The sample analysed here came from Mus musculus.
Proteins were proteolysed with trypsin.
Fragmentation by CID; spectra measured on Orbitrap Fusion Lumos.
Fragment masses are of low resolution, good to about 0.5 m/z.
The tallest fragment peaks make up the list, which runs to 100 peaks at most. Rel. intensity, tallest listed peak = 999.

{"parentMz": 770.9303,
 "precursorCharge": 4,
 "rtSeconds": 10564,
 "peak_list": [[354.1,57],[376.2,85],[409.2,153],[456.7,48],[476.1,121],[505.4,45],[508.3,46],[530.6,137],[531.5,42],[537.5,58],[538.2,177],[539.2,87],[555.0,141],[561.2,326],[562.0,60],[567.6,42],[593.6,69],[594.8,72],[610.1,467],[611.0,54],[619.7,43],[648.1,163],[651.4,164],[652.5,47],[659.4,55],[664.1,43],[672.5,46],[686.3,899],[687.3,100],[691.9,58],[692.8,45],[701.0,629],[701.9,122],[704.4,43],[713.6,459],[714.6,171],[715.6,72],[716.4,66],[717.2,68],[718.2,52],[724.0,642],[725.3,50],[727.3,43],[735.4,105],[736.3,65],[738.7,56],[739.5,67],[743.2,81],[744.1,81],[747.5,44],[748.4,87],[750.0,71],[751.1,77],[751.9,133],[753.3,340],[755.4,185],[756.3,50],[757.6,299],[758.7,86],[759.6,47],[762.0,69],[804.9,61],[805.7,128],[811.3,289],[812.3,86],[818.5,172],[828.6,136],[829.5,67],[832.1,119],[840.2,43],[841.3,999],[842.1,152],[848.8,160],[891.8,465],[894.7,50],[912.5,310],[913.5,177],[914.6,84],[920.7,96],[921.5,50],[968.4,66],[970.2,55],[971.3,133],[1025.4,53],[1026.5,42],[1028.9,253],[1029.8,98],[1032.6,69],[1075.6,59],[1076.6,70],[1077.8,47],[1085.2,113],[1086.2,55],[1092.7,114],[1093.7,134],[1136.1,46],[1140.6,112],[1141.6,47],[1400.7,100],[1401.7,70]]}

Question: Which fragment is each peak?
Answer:
409.2  y3
538.2  y4
651.4  y5
811.3  y6
912.5  y7
1025.4  y8
1140.6  y9
1400.7  y11
701.0  y11^2+
828.6  y14^2+
530.6  b3^2+
713.6  b7^2+
805.7  b9^2+
841.3  b10^2+
561.2  b10^3+
971.3  b12^2+
648.1  b12^3+
1028.9  b13^2+
686.3  b13^3+
1085.2  b14^2+
724.0  b14^3+
757.6  b15^3+
848.8  b17^3+
891.8  b18^3+
920.7  b19^3+
832.1  b10-18^2+ or y20^3+
812.3  y6 M+1
1026.5  y8 M+1
1141.6  y9 M+1
1401.7  y11 M+1

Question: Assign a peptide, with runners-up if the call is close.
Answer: [TMT6plex]-K[TMT6plex]K[TMT6plex]DPVAVPSAPYDITC[Carbamidomethyl]LESFR
Probability: 99%

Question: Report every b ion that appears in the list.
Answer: b3, b7, b9, b10, b12, b13, b14, b15, b17, b18 and b19.

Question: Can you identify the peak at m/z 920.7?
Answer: m/z 920.7 = b19^3+; the first 19 residues (KKDPVAVPSAPYDITCLES), charge 3+.